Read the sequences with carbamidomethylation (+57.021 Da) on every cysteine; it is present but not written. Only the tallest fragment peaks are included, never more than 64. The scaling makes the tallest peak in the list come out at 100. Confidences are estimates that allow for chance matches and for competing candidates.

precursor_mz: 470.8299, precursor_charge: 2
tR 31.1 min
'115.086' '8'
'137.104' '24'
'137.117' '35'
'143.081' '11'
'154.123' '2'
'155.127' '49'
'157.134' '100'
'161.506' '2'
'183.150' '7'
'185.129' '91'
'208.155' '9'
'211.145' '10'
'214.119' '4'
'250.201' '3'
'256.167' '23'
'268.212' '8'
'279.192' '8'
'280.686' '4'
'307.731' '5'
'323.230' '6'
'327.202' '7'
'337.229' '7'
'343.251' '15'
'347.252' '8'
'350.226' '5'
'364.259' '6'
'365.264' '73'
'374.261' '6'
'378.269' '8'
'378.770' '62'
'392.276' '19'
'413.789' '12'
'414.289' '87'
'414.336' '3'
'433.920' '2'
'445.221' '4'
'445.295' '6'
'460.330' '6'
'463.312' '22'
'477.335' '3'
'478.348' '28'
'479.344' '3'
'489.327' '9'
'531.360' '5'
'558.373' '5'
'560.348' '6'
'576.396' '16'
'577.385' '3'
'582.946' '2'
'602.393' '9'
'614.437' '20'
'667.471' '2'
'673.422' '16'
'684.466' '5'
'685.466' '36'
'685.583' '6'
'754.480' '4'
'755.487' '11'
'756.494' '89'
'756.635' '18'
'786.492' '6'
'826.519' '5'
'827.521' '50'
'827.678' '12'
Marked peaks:
| m/z | ion |
|---|---|
| 155.127 | y1 |
| 268.212 | y2 |
| 365.264 | y3 |
| 478.348 | y4 |
| 307.731 | y5^2+ |
| 343.251 | y6^2+ |
| 378.770 | y7^2+ |
| 414.289 | y8^2+ |
| 185.129 | b2 |
| 256.167 | b3 |
| 327.202 | b4 |
| 463.312 | b5 |
| 576.396 | b6 |
| 337.229 | b7^2+ |
| 137.117 | y1-H2O |
| 250.201 | y2-H2O |
| 347.252 | y3-H2O |
| 157.134 | a2 |
| 115.086 | int. AA-CO |
| 143.081 | int. AA |
| 183.150 | int. LP-CO |
| 208.155 | int. AK[+8.0142] |
| 211.145 | int. LP |
| 214.119 | int. AAA |
| 279.192 | int. AAK[+8.0142] |
| 350.226 | int. AAAK[+8.0142] |
| 392.276 | int. AAK[+8.0142]L |
| 479.344 | y4 isotope |
Rank 1: LAAAK[+8.0142]LPIK[+8.0142]
Chance of being right: 99%
Mods: a heavy SILAC label on K5 and a heavy SILAC label on K9
Mass error: +0.1 ppm
Cleavages seen: 8 of 8
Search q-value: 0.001
From protein: Large ribosomal subunit protein uL16 (rplP, P0ADY9)
Stretches of unproven order: none

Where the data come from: Source species: Escherichia coli. SILAC-labelled E. coli lysates were enriched for proteins binding immobilised promoter DNA versus scrambled DNA, digested and analysed by LC-MS/MS on an LTQ Orbitrap Elite. Proteolysis was carried out with trypsin. Recorded with HCD fragmentation (instrument: LTQ Orbitrap Elite).